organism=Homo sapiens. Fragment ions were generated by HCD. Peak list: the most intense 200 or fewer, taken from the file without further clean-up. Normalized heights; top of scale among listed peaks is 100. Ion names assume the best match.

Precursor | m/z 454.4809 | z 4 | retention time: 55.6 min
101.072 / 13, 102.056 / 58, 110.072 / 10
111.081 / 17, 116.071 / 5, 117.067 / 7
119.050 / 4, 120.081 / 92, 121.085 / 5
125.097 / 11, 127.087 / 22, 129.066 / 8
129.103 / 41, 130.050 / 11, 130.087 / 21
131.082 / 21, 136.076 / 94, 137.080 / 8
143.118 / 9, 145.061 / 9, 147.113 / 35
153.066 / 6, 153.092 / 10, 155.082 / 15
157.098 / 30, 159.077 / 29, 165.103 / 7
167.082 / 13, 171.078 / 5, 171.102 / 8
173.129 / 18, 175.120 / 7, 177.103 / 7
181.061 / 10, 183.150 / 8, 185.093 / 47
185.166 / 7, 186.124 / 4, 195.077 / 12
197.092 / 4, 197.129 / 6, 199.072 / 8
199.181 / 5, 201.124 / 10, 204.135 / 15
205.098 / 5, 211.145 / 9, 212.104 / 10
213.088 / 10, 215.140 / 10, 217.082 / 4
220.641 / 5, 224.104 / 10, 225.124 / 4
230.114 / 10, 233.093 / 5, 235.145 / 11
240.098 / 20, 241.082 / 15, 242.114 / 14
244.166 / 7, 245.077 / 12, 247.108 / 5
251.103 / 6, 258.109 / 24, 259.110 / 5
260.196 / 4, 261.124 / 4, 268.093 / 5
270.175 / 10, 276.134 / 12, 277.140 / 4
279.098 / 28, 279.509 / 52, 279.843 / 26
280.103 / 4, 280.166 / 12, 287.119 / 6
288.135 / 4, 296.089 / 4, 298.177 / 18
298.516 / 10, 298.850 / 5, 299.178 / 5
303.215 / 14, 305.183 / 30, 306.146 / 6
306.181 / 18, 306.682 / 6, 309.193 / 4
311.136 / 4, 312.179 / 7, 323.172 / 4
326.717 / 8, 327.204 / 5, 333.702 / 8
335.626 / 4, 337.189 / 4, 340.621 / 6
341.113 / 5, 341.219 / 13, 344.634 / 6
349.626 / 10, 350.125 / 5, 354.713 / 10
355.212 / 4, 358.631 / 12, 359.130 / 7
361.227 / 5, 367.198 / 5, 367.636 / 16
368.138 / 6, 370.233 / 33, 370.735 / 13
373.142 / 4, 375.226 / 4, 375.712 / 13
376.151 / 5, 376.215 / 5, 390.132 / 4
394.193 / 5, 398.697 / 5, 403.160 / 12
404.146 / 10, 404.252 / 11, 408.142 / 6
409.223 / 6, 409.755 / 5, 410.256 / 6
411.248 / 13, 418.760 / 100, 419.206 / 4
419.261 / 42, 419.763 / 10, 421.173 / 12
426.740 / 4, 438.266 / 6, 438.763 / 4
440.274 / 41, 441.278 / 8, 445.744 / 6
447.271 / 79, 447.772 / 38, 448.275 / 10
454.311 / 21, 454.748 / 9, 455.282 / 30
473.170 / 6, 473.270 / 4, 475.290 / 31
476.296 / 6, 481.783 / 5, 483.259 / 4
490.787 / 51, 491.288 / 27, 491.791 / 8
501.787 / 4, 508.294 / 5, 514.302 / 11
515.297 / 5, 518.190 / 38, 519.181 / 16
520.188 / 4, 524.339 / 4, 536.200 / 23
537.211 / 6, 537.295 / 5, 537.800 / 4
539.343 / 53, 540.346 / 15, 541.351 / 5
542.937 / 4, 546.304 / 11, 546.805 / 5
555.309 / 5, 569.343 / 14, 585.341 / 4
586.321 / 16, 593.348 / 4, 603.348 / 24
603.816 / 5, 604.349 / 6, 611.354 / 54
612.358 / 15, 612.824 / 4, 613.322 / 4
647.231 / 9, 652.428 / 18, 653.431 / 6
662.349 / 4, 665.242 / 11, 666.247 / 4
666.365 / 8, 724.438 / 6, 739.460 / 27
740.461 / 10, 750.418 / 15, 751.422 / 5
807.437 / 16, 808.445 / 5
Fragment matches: 418.760 is y7++, 136.076 is Imm-Y, 447.271 is y8++, 102.056 is Imm-E, 539.343 is y4, 279.509 is y7+++, 490.787 is y9++, 419.261 is y7++ iso1, 440.274 is y3, 129.103 is y1-H2O, 447.772 is y8++ iso1, 147.113 is y1, 370.233 is y6++, 491.288 is y9++ iso1, 739.460 is y6, 279.843 is y7+++ iso1, 536.200 is int(QEYD), 130.087 is y1-NH3, 298.177 is int(PSI), 652.428 is y5, 540.346 is y4 iso1, 303.215 is y2, 242.114 is int(SGP), 370.735 is y6++ iso1, 101.072 is Imm-Q, 280.166 is int(PSI-H2O), 421.173 is int(QEY), 403.160 is int(QEY-H2O), 546.304 is y10-H2O++, 110.072 is Imm-H, 298.516 is y8+++, 224.104 is int(SGP-H2O), 448.275 is y8++ iso2, 270.175 is y4++, 419.763 is y7++ iso2, 740.461 is y6 iso1, 143.118 is a1, 326.717 is y5++, 137.080 is Imm-Y iso1, 441.278 is y3 iso1, 491.791 is y9++ iso2, 653.431 is y5 iso1, 438.266 is y8-H2O++, 408.142 is int(EYD), 409.755 is y7-H2O++, 299.178 is int(PSI) iso1, 481.783 is y9-H2O++, 555.309 is y10++, 298.850 is y8+++ iso1, 361.227 is y6-H2O++, 220.641 is y3++, 541.351 is y4 iso2, 603.816 is y11-H2O++, 546.805 is y10-H2O++ iso1, 612.824 is y11++, 390.132 is int(EYD-H2O), 613.322 is y11++ iso1
Matches:
1. [Acetyl]-KQEYDESGPSIVHRK: 0.90
Modified residues: acetylation on the N-terminus
Chemical formula: C78H123N23O27
Explained intensity: 44%
Measured neutral mass: 1813.894 Da